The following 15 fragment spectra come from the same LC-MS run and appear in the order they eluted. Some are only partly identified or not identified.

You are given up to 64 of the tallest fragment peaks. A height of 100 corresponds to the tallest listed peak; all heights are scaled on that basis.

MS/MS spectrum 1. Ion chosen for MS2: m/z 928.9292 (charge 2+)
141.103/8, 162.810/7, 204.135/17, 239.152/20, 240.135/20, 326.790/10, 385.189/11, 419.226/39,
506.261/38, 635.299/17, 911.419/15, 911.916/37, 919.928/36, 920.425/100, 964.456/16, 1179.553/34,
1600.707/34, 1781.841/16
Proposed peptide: not identified
Precursor neutral mass: 1855.844 Da

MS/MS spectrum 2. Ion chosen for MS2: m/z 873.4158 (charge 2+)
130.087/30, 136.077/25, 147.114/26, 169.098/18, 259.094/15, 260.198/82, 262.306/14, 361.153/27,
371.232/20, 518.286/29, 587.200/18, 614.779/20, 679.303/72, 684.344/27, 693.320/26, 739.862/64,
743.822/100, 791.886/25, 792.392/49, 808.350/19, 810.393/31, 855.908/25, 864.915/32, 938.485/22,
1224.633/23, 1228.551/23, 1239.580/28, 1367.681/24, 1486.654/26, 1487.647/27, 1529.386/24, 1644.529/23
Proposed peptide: YSQKE(cam)DKYEEEIK - possible; else YSQKED(cam)KYEEEIK - unlikely
Same sequence; the site is what is uncertain.
Precursor neutral mass: 1744.817 Da
Peak assignments for the first candidate: b11++ (743.82), y2 (260.20), b10++ (679.30), y11-NH3++ (739.86), y6-H2O (792.39), parent-NH3++ (864.92), y6 (810.39), y1-NH3 (130.09), y4 (518.29), y9 (1239.58), b11 isotope (1487.65), b3-H2O (361.15), y10++ (684.34), b5 (693.32), y1 (147.11), b11 (1486.65), y12++ (791.89), Y immonium (136.08), y10 (1367.68), b9 (1228.55), y7 (938.49), b9++ (614.78), y3-H2O (371.23), b6 (808.35), int(EE) (259.09)

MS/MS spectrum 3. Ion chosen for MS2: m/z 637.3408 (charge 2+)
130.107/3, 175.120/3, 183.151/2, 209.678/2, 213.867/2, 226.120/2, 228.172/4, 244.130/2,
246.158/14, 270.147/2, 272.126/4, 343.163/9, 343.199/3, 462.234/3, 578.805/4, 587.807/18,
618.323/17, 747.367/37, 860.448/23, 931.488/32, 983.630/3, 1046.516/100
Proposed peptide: VKDALEK(fo)SEAR - probable
Modified residues: formylation on K7; Theoretical neutral mass: 1272.6674 Da; Matched intensity: 90%; Backbone bonds with an ion: 9 of 10; Precursor neutral mass: 1272.667 Da; Stretches of unproven order: S8-E9
Peak assignments: y9 (1046.52), y6 (747.37), y8 (931.49), y7 (860.45), y10++ (587.81), y5 (618.32), y2 (246.16), b2 (228.17), y10-H2O++ (578.81), y4 (462.23), b3 (343.20), y1 (175.12), int(KD) (244.13)

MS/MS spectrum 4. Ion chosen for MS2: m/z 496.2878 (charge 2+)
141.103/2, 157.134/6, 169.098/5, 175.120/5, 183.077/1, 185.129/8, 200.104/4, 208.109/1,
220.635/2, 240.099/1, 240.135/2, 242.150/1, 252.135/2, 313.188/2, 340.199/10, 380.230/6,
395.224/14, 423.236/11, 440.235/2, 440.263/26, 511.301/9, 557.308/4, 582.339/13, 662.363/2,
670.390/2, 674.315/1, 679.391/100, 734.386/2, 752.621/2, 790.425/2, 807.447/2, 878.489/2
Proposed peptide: IAQPAAPPAR - confident
Modified residues: none; Theoretical neutral mass: 990.5611 Da; Matched intensity: 84%; Backbone bonds with an ion: 7 of 9; Protein's organism: Mus musculus; Precursor neutral mass: 990.561 Da; Stretches of unproven order: P7-A9
Peak assignments: y7 (679.39), y4 (440.26), y6 (582.34), y4-NH3 (423.24), y7++ (340.20), y5 (511.30), b2 (185.13), a2 (157.13), int(PA) (169.10), y1 (175.12), int(AQ) (200.10), y8 (807.45), y7-NH3 (662.36), int(PAA) (240.14), y8-NH3 (790.43), y9 (878.49), b3 (313.19), int(PA-CO) (141.10)

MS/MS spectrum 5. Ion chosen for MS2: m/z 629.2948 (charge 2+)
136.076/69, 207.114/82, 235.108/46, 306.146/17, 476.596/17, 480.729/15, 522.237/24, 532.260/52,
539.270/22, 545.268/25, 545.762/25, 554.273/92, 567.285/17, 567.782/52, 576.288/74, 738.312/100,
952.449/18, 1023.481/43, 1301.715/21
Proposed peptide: AYATITN(deam)NC(cam)TK - likely
Precursor neutral mass: 1256.575 Da
Peak assignments: y6 (738.31), a2 (207.11), Y immonium (136.08), b2 (235.11), y9 (1023.48), y4 (522.24), y8 (952.45), b3 (306.15)

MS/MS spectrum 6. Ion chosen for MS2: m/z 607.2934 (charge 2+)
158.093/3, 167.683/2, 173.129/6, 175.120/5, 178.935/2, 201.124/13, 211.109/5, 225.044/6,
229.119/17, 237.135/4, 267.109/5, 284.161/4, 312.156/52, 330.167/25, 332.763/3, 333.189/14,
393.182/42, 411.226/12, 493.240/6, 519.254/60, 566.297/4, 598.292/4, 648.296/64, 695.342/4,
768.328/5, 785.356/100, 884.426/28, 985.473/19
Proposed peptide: (fo)-SITVHEGESAR - probable
Modified residues: formylation on the N-terminus; Theoretical neutral mass: 1212.5735 Da; Matched intensity: 95%; Backbone bonds with an ion: 7 of 10; Protein's organism: Mus musculus; Precursor neutral mass: 1212.572 Da; Stretches of unproven order: S1-I2, G7-E8, S9-A10
Peak assignments: y7 (785.36), y6 (648.30), y5 (519.25), b3-H2O (312.16), y7++ (393.18), y8 (884.43), b3 (330.17), y9 (985.47), b2 (229.12), y3 (333.19), a2 (201.12), b4-H2O (411.23), y9++ (493.24), y1 (175.12), y7-NH3 (768.33), int(HE) (267.11), b2-H2O (211.11), b5 (566.30), b6 (695.34), int(VH) (237.14), parent-H2O++ (598.29), y1-NH3 (158.09)

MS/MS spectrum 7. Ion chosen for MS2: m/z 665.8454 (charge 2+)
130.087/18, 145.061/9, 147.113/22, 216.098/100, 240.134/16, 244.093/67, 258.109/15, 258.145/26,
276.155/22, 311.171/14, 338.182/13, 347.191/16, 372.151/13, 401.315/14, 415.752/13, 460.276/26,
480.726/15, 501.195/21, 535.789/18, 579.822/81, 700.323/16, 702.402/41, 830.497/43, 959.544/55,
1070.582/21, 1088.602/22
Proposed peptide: (cam)-DAQEKLELAEK - probable
Modified residues: carbamidomethylation on the N-terminus; Theoretical neutral mass: 1329.6776 Da; Matched intensity: 85%; Backbone bonds with an ion: 9 of 10; Precursor neutral mass: 1329.676 Da; Stretches of unproven order: L6-E7
Peak assignments: a2 (216.10), y10++ (579.82), b2 (244.09), y8 (959.54), y7 (830.50), y6 (702.40), y4 (460.28), y2-H2O (258.15), y2 (276.16), y1 (147.11), b4 (501.20), y9-NH3 (1070.58), y1-NH3 (130.09), y9-NH3++ (535.79), y3 (347.19), int(QE) (258.11), b3 (372.15), y7++ (415.75), a1 (145.06)

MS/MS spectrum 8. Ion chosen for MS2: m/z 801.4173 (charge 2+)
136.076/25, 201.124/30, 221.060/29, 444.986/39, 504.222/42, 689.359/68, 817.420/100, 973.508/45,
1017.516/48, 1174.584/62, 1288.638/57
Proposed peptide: LSINNSK(fo)QGESQLR - possible
Precursor neutral mass: 1600.820 Da
Peak assignments: y7 (817.42), y6 (689.36), y10 (1174.58), y11 (1288.64), y8 (973.51), b2 (201.12)

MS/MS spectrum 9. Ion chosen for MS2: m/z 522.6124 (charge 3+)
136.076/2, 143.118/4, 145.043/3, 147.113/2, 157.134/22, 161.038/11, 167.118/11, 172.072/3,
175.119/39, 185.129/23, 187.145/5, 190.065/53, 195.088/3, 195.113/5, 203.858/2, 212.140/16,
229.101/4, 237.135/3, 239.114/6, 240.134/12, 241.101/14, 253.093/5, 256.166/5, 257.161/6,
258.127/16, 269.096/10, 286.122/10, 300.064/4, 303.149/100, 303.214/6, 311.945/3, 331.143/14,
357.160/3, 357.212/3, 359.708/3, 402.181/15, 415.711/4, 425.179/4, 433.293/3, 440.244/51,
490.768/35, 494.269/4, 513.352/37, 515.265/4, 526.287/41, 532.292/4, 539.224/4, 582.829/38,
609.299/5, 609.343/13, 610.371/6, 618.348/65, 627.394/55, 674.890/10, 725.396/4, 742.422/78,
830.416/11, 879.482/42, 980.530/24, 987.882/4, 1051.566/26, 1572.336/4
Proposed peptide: (cam)-C(cam)LALATHDNPLKR - likely
Precursor neutral mass: 1564.815 Da
Peak assignments: a2 (303.15), y6 (742.42), y11++ (618.35), y5 (627.39), a1 (190.07), y7++ (440.24), y7 (879.48), y9++ (526.29), y1 (175.12), y10++ (582.83), y4 (513.35), y8++ (490.77), y9 (1051.57), y8 (980.53), int(LA) (185.13), int(LA-CO) (157.13), b3 (402.18), b2 (331.14), y11-H2O++ (609.34), y12++ (674.89), y5-NH3 (610.37), y2 (303.21), int(TH) (239.11), int(HD) (253.09), int(ALA) (256.17), int(ATHD) (425.18), b4 (515.27), y6-NH3 (725.40), int(ALAT) (357.21)

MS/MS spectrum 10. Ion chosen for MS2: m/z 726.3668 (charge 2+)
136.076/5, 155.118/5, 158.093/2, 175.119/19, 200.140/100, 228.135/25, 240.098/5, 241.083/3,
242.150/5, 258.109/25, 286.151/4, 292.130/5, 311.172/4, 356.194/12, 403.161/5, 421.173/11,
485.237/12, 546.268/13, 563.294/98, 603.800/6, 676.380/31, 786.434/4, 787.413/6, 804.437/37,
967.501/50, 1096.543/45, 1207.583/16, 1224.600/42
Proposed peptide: (cam)-GLQEYQLPYQR - likely
Precursor neutral mass: 1450.719 Da
Peak assignments: a2 (200.14), y4 (563.29), y7 (967.50), y8 (1096.54), y9 (1224.60), y6 (804.44), y5 (676.38), int(QE) (258.11), b2 (228.14), y1 (175.12), y9-NH3 (1207.58), y4-NH3 (546.27), b3 (356.19), b4 (485.24), int(QEY) (421.17), y9-H2O++ (603.80), y6-NH3 (787.41), int(LQ) (242.15), int(YQ) (292.13), int(QE-H2O) (240.10), Y immonium (136.08), int(QEY-H2O) (403.16), y2-NH3 (286.15), y1-NH3 (158.09)

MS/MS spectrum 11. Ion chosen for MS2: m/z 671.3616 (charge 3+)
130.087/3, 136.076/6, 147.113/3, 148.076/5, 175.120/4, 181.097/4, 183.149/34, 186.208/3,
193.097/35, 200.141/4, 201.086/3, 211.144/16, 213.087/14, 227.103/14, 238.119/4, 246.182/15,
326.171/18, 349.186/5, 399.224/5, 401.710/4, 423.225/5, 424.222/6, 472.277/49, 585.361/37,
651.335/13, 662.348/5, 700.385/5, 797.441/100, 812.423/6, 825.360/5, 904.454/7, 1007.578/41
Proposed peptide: (cam)-YKEAIGQGTPIPDLPEVK - possible; else YK(cam)EAIGQGTPIPDLPEVK - unlikely
Same sequence; the site is what is uncertain.
Precursor neutral mass: 2011.063 Da
Peak assignments for the first candidate: y7 (797.44), y4 (472.28), y9 (1007.58), y5 (585.36), a1 (193.10), int(PI-CO) (183.15), int(IPD) (326.17), int(PI) (211.14), y2 (246.18), int(PE) (227.10), int(PD) (213.09), int(PDLPEV) (651.34), b8 (904.45), Y immonium (136.08), b7++ (424.22), b5 (662.35), int(PIPD) (423.23), y6 (700.39), b2 (349.19), y7++ (399.22), y1-NH3 (130.09), int(EA) (201.09), y1 (147.11)

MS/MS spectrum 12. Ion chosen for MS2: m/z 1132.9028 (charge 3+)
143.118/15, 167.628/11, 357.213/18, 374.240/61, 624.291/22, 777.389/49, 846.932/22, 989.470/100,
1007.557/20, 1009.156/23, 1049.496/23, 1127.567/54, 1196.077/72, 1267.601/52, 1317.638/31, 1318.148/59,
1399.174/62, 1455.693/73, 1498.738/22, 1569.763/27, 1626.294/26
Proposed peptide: (cam)-IRAESYPDSSTLVIDVAERDDSGVYNINLK - unlikely
Precursor neutral mass: 3395.687 Da
Peak assignments: b8 (989.47), b26++ (1455.69), y3 (374.24), b23++ (1267.60), b6 (777.39), y15++ (846.93), y9 (1007.56), y3-NH3 (357.21), a1 (143.12)

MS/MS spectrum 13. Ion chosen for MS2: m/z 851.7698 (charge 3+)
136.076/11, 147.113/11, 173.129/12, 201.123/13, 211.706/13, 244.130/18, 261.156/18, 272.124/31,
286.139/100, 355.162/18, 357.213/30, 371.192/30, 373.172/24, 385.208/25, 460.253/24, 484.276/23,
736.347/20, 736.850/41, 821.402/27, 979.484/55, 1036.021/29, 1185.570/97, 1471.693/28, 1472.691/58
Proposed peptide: IGDVVLSIDGISAQGMTH(cam)LEAQNK - unlikely; else IGDVVLSIDGISAQGMTHLE(cam)AQNK - unlikely
Same sequence; the site is what is uncertain.
Precursor neutral mass: 2552.288 Da
Peak assignments for the first candidate: b3 (286.14), y10 (1185.57), y8-H2O (979.48), int(GDV) (272.12), int(GDVV) (371.19), a4 (357.21), y13 (1471.69), y15++ (821.40), b4 (385.21), y4 (460.25), int(SIDG) (373.17), b5 (484.28), y13++ (736.35), y2-NH3 (244.13), y2 (261.16), int(LS) (201.12), int(LS-CO) (173.13), y1 (147.11)

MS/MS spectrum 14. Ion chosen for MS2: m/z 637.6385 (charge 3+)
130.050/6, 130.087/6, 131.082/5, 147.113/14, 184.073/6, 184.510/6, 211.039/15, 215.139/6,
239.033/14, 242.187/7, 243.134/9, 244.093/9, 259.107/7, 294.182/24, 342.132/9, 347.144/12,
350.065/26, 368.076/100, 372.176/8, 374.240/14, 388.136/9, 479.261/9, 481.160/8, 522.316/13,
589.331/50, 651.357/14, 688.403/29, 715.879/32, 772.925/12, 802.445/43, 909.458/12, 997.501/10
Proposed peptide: C(triox)SELEEELKNVTNNLK - probable
Modified residues: trioxidation on C1; Theoretical neutral mass: 1909.8939 Da; Matched intensity: 77%; Backbone bonds with an ion: 10 of 15; Protein's organism: Mus musculus; Precursor neutral mass: 1909.894 Da; Stretches of unproven order: C1-S2, L8-K9, T12-N13, N14-L15
Peak assignments: b3 (368.08), y5 (589.33), y7 (802.45), y12++ (715.88), y6 (688.40), b3-H2O (350.07), a2 (211.04), y1 (147.11), y11++ (651.36), y3 (374.24), b2 (239.03), y9++ (522.32), int(EEE) (388.14), int(EL) (243.13), int(ELE) (372.18), b4 (481.16), y2-H2O (242.19), int(EL-CO) (215.14), y1-NH3 (130.09)

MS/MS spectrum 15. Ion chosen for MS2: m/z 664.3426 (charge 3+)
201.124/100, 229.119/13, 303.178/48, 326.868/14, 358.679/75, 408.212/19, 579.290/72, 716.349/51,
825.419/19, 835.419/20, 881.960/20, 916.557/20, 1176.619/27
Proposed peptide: DLLELQTLIDVHFEQR with a sodium ion in place of a proton (+21.982 Da) (unlocalised) - possible
Precursor neutral mass: 1990.006 Da
Peak assignments: a2 (201.12), y5++ (358.68), y4 (579.29), y5 (716.35), y2 (303.18), b10 (1176.62), b7 (835.42), y14++ (881.96), y13++ (825.42), y6++ (408.21), b2 (229.12)

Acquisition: The sample was taken from Mus musculus. The sample: material: soleus muscle fiber sarcoplasm, laser-microdissected; extract: tryptic digest. The protease used was trypsin. The mass spectrometer was Q Exactive.